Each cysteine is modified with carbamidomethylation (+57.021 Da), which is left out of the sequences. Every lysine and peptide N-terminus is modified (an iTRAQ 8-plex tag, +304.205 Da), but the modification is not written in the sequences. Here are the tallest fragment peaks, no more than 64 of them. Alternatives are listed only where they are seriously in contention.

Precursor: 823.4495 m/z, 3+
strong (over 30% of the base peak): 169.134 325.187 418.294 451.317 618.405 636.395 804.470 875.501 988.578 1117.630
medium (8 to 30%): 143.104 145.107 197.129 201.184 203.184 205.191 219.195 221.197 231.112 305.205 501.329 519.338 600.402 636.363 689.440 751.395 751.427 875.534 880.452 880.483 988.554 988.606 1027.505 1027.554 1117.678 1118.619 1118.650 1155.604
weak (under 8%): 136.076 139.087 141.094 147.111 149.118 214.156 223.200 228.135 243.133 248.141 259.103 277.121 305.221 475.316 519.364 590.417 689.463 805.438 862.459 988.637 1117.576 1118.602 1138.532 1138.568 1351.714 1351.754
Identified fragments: 169.134: int. PV-CO, 197.129: int. PV, 228.135: int. VQ, 243.133: int. LE, 325.187: int. PVQ, 418.294: b1+, 451.317: y1+, 501.329: b2-H2O+, 519.338: b2+, 590.417: a3+, 600.402: b3-H2O+, 618.405: b3+, 636.395: y3+, 689.440: b4+, 751.427: y4+, 804.470: b5+, 862.459: y5-H2O+, 875.501: b6+, 880.483: y5+, 988.606: b7+, 1027.554: y6+, 1117.630: b8+, 1138.568: y7-NH3+, 1155.604: y7+, 1351.714: y9+
Leading candidate: LTVADALEPVQFEDGQK
Conf.: confident
Molecular formula: C96[13C]14H178N26[15N]2O35
Calculated monoisotopic mass: 2467.3420 Da
Precursor mass error: -6.2 ppm
Bonds covered: 14 of 16
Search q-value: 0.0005
From protein: cAMP-dependent protein kinase type I-alpha regulatory subunit (PRKAR1A, A0ABI7X0D1)
Location: 466-482
Organism: Felis catus
Precursor neutral mass: 2467.327 Da
Order taken from the database: P9-V10, G15-Q16

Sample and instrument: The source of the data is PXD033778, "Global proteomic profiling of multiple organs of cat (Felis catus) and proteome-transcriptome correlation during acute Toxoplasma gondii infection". The sample originates from Felis catus. Experimental condition: time: 7 days post-infection. Protease: trypsin. Acquired on TripleTOF 5600.